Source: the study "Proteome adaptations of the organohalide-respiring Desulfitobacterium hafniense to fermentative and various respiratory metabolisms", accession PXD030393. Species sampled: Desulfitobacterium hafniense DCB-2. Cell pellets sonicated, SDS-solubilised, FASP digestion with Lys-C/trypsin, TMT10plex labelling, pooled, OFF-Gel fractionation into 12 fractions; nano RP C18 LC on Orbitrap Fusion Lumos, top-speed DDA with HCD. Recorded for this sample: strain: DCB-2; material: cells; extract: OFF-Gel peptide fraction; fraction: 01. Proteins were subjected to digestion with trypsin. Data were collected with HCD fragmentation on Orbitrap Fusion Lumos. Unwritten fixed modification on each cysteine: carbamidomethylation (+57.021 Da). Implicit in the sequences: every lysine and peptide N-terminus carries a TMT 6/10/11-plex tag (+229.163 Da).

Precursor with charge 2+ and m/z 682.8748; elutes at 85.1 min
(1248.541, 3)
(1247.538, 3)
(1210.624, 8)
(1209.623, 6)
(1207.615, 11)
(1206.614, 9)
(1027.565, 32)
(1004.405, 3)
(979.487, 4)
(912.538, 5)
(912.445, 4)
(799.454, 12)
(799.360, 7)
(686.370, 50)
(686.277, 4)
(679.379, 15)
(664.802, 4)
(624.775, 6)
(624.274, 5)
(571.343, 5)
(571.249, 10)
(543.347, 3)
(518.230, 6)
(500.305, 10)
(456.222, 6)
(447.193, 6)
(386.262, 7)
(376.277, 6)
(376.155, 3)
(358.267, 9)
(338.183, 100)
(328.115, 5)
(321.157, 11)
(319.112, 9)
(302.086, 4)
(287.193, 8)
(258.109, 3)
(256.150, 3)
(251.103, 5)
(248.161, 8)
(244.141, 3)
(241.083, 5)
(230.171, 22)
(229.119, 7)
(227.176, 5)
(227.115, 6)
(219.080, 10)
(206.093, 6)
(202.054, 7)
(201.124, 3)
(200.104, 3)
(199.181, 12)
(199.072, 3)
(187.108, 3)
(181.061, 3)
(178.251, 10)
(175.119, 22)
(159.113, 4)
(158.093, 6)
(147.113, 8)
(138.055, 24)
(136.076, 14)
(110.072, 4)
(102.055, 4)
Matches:
#1 GVNADLLDYR	0.99
Monoisotopic mass: 1363.7299 Da
Error: +3.8 ppm
Bond coverage: 9 of 9
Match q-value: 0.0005
Species: Desulfitobacterium hafniense
Observed mass: 1363.735 Da
Order not shown by the fragments: none
What each peak is: [(136.076, "Y immonium"), (158.093, "y1-NH3+"), (175.119, "y1+"), (199.181, "LL-CO internal"), (201.124, "DL-CO internal"), (227.176, "LL internal"), (229.119, "DL internal"), (230.171, "intact tag"), (287.193, "b1+"), (321.157, "y2-NH3+"), (338.183, "y2+"), (358.267, "a2+"), (386.262, "b2+"), (500.305, "b3+"), (543.347, "a4+"), (571.343, "b4+"), (679.379, "y5+"), (686.370, "b5+"), (799.454, "b6+"), (912.538, "b7+"), (979.487, "y8+"), (1027.565, "b8+")]